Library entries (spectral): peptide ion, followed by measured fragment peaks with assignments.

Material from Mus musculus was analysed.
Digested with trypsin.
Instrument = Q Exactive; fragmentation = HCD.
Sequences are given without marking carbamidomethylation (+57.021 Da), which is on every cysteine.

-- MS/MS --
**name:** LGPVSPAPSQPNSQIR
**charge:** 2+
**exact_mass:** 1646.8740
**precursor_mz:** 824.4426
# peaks
  127.087	38 (int GP-CO)
  141.102	36 (int PA-CO)
  155.081	107 (int GP)
  157.098	36 (int SP-CO)
  169.097	50 (int PA)
  169.134	591 (int PV-CO)
  172.108	22
  175.119	54 (y1)
  185.092	68 (int SP)
  187.108	29 (int VS)
  197.128	115 (int PV)
  216.099	27 (int SQ)
  223.108	90
  226.154	120
  236.138	25
  254.150	126 (int GPV)
  256.129	50 (int SPA)
  266.149	75 (int PAP)
  268.165	128 (b3)
  284.160	209 (int PVS)
  284.187	24
  313.151	50 (int PSQ)
  313.188	46
  320.161	192
  322.213	55
  323.171	54
  337.187	57
  339.239	214 (a4)
  341.180	88 (int GPVS)
  367.234	66 (b4)
  391.234	173
  408.262	56
  409.246	32
  418.249	27
  419.229	38
  426.273	94 (a5)
  436.255	83 (b5-H2O)
  452.249	36 (int PVSPA)
  454.266	99 (b5)
  503.288	24 (y4)
  509.275	24
  513.770	245 (y9^2+)
  549.289	47 (y10^2+)
  551.319	26 (b6)
  594.358	22 (a7)
  597.812	122 (y11^2+)
  604.338	27
  622.356	72 (b7)
  632.834	27
  641.330	154 (y12^2+)
  714.388	277 (y6)
  739.381	41
  739.897	64
  767.899	32 (y15^2+)
  842.441	31 (y7)
  843.447	36
  929.476	43 (y8)
  1026.531	537 (y9)
  1097.572	84 (y10)
  1177.578	27
  1194.622	999 (y11)
  1281.392	23
  1281.658	304 (y12)
  1380.712	44 (y13)
Probability: 99%